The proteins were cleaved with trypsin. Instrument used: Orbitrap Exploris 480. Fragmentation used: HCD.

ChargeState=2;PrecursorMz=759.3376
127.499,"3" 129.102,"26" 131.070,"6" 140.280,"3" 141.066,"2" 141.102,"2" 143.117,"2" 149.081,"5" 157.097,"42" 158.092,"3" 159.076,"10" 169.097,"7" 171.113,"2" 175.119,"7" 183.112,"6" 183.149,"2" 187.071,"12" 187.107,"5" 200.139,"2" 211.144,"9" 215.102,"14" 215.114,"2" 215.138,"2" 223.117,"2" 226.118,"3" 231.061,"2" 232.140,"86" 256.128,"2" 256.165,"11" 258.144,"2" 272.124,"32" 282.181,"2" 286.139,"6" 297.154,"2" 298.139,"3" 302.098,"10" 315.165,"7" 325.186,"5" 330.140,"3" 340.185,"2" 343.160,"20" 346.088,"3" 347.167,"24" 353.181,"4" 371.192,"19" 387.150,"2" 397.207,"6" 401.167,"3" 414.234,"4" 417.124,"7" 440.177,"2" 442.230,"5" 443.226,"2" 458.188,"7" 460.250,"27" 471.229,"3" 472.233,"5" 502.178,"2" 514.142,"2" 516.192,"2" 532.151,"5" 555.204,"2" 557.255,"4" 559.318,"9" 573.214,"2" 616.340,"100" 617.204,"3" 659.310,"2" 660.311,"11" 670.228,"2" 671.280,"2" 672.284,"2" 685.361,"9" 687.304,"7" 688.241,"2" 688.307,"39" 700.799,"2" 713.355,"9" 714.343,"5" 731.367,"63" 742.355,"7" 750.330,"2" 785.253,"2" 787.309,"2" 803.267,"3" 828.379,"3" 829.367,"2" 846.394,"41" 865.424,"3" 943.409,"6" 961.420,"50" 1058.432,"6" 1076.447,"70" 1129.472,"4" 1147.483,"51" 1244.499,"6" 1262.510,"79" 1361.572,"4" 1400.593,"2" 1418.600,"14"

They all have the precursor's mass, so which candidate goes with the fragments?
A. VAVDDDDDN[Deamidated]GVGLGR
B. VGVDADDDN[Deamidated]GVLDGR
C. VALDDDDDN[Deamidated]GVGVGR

B, i.e. VGVDADDDN[Deamidated]GVLDGR.

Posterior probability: 0.99
Explained peaks: y6 = 616.340; y2 = 232.140; y12 = 1262.510; y10 = 1076.447; y7 = 731.367; y11 = 1147.483; y9 = 961.420; b2 = 157.097; y8 = 846.394; int GVD = 272.124; y4 = 460.250; a2 = 129.102; y3 = 347.167; int GVDA = 343.160; b4 = 371.192; int VD = 215.102; y14 = 1418.600; int DA = 187.071; b3 = 256.165; int DAD = 302.098; int DA-CO = 159.076; y5 = 559.318; y7-H2O = 713.355; int DADD = 417.124; y1 = 175.119; y12-H2O = 1244.499; int VDA = 286.139; y9-H2O = 943.409; b11 = 1058.432; y7-NH3 = 714.343; int VD-CO = 187.107; b5 = 442.230; b6 = 557.255; y13 = 1361.572; y11-H2O = 1129.472; b4-H2O = 353.181; a5 = 414.234; y8-H2O = 828.379; int DDD = 346.088; int VDAD = 401.167; y3-NH3 = 330.140; y1-NH3 = 158.092; y14-H2O = 1400.593; y2-NH3 = 215.114; b7 = 672.284; precursor-H2O²⁺ = 750.330; y4-NH3 = 443.226; y8-NH3 = 829.367; int DD = 231.061; y14-H2O²⁺ = 700.799; int DN[Deamidated]GV = 387.150; b8 = 787.309